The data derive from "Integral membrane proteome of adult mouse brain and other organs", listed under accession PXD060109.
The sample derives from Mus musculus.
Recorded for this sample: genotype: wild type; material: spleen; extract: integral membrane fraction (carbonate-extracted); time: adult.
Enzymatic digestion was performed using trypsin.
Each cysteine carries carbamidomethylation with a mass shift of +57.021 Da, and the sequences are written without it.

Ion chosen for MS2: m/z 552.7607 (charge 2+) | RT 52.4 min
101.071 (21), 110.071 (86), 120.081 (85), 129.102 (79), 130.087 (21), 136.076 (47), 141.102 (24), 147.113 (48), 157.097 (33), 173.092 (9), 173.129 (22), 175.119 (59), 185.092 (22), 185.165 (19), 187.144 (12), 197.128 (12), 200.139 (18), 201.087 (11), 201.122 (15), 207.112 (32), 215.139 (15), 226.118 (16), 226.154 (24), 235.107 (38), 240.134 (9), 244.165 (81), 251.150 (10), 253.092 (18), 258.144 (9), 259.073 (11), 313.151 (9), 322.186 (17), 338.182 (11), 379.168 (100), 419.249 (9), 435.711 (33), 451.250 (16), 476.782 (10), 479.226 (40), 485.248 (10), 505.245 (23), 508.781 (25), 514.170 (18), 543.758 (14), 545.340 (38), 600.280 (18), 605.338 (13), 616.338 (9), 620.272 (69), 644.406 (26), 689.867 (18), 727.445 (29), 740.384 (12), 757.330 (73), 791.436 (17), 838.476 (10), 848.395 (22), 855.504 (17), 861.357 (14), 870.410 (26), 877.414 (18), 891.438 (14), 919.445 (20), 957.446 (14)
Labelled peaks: 147.11 y1; 244.17 y2; 505.25 y4; 620.27 y5; 757.33 y6; 379.17 y6++; 870.41 y7; 435.71 y7++; 957.45 y8; 479.23 y8++; 235.11 b2; 485.25 b4; 600.28 b5; 861.36 b7; 129.10 y1-H2O; 130.09 y1-NH3; 226.15 y2-H2O; 207.11 a2; 543.76 p-H2O++; 173.13 internal SL-CO; 201.12 internal SL; 251.15 internal LH; 253.09 internal HD; 338.18 internal SLH; 514.17 internal HDCT; 110.07 immonium H; 120.08 immonium F
Best hit: FSLHDCTPK
Probability correct: 0.99
Mods: only the fixed ones
Mass error: -0.1 ppm
Intensity explained: 59%
Bond coverage: 7 of 8
Neutral mass: 1103.507 Da